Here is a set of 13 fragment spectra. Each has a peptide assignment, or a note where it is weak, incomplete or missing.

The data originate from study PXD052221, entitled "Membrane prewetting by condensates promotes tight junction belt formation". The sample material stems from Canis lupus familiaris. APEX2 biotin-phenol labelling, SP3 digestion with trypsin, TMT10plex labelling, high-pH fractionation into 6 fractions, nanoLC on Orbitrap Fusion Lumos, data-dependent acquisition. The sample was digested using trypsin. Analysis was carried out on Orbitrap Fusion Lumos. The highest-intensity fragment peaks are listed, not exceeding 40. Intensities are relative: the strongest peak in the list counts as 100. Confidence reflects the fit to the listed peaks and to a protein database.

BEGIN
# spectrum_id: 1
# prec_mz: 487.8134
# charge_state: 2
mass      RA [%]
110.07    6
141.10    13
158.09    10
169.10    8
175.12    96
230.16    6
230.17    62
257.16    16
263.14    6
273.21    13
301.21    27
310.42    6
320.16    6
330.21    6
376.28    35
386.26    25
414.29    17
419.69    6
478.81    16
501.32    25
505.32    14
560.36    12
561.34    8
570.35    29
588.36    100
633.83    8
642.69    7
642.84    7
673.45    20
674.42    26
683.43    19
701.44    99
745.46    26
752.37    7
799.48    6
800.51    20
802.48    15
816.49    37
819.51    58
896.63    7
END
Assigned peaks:
158.09	y1-NH3
175.12	y1
230.17	whole tag
257.16	y2-NH3
273.21	a1
301.21	b1
414.29	b2
478.81	p-H2O++
501.32	b3
560.36	a4
561.34	y5
570.35	b4-H2O
588.36	b4
673.45	a5
674.42	y6
683.43	b5-H2O
701.44	b5
800.51	b6
Peptide matches:
#1 [TMT6plex]-ALSSLVR: 0.85
Share of listed intensity explained: 66%

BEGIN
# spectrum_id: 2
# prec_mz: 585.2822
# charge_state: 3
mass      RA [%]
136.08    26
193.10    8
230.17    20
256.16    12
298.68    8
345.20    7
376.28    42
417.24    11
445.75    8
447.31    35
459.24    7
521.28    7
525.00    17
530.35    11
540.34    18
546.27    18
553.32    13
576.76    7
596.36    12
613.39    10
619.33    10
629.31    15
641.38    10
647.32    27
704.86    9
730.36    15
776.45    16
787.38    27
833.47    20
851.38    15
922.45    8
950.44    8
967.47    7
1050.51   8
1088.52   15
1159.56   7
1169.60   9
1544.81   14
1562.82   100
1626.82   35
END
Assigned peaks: no ion series assigned
Peptide matches: unassigned

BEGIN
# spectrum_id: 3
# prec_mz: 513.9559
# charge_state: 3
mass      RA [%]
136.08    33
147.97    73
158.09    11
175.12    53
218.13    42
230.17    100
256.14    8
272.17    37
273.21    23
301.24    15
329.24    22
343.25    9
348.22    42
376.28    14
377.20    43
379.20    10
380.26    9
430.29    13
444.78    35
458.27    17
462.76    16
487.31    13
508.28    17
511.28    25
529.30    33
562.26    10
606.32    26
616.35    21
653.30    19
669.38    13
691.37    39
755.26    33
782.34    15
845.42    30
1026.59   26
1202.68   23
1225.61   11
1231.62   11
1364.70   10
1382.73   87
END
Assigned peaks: no ion series assigned
Peptide matches: no confident match

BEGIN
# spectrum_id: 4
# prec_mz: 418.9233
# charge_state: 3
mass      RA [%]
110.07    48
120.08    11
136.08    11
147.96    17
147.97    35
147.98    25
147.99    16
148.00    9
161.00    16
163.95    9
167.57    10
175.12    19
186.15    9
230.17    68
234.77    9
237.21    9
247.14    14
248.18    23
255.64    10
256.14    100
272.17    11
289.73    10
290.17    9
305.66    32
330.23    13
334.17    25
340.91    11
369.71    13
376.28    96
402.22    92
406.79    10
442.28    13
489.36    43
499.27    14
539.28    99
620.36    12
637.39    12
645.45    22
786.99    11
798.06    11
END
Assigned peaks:
110.07	immonium H
230.17	whole tag
305.66	b4++
334.17	b5++
376.28	y1
402.22	b2
489.36	y2
539.28	b3
645.45	y4
Peptide matches:
#1 [TMT6plex]-GDHAGVLK[TMT6plex]: 0.90
Share of listed intensity explained: 51%

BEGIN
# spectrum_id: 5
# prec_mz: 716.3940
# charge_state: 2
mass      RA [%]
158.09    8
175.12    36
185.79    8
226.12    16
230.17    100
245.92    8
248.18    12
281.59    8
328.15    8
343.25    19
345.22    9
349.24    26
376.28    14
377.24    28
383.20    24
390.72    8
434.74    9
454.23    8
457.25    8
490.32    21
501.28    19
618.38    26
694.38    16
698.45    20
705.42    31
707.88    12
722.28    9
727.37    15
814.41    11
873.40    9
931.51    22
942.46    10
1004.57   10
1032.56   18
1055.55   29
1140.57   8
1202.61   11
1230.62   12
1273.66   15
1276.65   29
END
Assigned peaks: no ion series assigned
Peptide matches: no confident match

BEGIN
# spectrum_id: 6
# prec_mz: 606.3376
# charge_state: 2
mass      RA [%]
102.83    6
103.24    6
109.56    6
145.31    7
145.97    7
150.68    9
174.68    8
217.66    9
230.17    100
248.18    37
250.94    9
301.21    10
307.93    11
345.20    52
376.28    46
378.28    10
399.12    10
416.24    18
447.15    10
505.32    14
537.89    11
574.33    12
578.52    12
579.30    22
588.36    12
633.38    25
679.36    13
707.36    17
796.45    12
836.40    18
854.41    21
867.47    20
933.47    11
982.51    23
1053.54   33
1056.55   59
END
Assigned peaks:
230.17	whole tag
376.28	y1
416.24	b2
505.32	y2
579.30	b3
633.38	y4
679.36	a5
707.36	b5
796.45	y5
836.40	b6
Peptide matches:
#1 [TMT6plex]-EGYAGEK[TMT6plex]: 0.25

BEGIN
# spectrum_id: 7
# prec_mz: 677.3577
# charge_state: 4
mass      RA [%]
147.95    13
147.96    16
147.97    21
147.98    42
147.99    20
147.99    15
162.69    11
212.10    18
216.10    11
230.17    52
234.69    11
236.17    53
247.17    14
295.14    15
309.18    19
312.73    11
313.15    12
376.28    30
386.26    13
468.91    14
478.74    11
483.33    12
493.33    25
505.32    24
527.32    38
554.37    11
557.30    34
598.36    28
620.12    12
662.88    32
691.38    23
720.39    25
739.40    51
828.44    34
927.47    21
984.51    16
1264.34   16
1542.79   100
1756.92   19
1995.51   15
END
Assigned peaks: no ion series assigned
Peptide matches: not identified

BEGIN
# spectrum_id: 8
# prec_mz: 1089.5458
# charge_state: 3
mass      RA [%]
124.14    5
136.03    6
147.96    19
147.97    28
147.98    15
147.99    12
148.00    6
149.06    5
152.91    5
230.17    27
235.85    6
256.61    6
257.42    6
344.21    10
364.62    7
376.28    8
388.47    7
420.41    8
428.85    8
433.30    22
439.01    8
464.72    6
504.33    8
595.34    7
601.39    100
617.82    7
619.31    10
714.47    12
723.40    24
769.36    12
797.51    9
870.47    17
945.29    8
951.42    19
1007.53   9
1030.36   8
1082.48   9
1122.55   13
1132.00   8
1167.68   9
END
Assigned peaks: no ion series assigned
Peptide matches: no reliable match

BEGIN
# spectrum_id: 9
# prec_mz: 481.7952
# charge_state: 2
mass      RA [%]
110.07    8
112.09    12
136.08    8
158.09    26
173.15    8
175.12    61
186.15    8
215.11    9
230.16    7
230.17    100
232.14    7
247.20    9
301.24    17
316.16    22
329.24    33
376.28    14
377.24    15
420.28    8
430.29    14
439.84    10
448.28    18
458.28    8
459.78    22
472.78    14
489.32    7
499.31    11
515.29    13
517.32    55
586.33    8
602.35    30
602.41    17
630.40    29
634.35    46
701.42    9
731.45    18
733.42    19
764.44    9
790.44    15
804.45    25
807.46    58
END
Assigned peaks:
112.09	immonium R-NH3
158.09	y1-NH3
175.12	y1
215.11	y2-NH3
230.17	whole tag
232.14	y2
301.24	a1
316.16	y3-NH3
329.24	b1
430.29	b2
489.32	a3
499.31	b3-H2O
515.29	y5-H2O
517.32	b3
602.41	a4
630.40	b4
634.35	y6
731.45	b5
Peptide matches:
#1 [TMT6plex]-VTSLTGR: 0.85
Share of listed intensity explained: 60%

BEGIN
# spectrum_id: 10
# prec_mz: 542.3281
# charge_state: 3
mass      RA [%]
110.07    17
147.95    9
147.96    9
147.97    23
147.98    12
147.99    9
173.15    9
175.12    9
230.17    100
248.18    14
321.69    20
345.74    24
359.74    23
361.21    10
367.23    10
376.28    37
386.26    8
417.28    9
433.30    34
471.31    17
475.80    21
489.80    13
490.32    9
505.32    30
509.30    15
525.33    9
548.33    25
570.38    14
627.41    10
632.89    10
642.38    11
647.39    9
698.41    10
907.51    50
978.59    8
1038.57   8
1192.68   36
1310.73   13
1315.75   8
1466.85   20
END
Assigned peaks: no ion series assigned
Peptide matches: not identified

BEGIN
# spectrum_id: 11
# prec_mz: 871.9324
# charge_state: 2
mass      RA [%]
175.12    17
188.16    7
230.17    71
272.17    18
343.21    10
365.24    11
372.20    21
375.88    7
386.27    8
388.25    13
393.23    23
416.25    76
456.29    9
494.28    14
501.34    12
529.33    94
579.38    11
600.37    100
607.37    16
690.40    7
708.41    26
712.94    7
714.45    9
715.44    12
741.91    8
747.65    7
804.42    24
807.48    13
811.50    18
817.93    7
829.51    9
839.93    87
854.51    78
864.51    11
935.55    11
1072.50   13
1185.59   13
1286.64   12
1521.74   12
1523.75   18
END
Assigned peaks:
175.12	y1
230.17	whole tag
365.24	a1
372.20	y3-CH4SO
393.23	b1
494.28	b2
579.38	a3
607.37	b3
690.40	b4-H2O
708.41	b4
807.48	b5
839.93	p-CH4SO++
864.51	b6
935.55	b7
1072.50	y10-CH4SO
1185.59	y11-CH4SO
1286.64	y12-CH4SO
Peptide matches:
#1 [TMT6plex]-YTLTVGAQEDM[Oxidation]NR: 0.95
Share of listed intensity explained: 40%

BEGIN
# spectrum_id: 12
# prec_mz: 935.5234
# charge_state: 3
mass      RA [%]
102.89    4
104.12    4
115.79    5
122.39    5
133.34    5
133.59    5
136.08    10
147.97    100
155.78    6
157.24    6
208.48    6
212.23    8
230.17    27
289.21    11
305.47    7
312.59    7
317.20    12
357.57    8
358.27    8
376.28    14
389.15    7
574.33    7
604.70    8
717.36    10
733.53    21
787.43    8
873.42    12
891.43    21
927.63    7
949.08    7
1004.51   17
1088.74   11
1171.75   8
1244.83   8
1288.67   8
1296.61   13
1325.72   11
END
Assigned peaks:
136.08	immonium Y
230.17	whole tag
289.21	a1
317.20	b1
376.28	y1
717.36	b5
733.53	y2
873.42	b7-H2O
891.43	b7
1004.51	b8
1088.74	y5
1244.83	y7
1296.61	b10
Peptide matches:
#1 [TMT6plex]-SPSTDSSLYETYGVELIK[TMT6plex]K[TMT6plex]: 0.99
Share of listed intensity explained: 43%

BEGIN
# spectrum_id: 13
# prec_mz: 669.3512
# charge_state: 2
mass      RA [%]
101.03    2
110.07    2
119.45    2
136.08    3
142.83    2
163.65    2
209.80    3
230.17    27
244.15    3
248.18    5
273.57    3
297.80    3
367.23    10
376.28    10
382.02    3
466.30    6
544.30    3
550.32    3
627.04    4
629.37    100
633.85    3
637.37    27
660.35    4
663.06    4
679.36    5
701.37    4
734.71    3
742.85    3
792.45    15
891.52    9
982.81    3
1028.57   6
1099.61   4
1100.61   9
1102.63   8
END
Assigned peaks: no ion series assigned
Peptide matches: not identified